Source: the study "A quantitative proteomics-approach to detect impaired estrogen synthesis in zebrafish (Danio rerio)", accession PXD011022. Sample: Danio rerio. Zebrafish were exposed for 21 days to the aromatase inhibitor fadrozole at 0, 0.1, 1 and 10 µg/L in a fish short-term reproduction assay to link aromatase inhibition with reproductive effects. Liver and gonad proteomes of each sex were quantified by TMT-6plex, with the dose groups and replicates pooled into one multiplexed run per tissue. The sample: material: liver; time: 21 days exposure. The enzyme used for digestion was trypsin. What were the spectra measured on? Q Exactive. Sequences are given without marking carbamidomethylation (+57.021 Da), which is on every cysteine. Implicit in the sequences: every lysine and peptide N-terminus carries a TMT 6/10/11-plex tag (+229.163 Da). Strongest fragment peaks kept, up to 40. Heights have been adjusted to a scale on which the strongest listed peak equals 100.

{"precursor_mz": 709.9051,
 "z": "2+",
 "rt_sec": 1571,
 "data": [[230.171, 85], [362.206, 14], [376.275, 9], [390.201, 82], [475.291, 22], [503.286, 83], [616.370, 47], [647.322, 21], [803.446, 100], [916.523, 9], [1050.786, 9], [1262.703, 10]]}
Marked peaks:
tag ion: 230.171
a1+: 362.206
y1+: 376.275
b1+: 390.201
a2+: 475.291
b2+: 503.286
b3+: 616.370
y5+: 803.446
y6+: 916.523
Interpretation: CLIPNESK - 0.99
PTMs: only the fixed ones
Formula: C56[13C]8H109N13[15N]2O18S
Monoisotopic mass: 1417.8005 Da
Intensity explained: 92%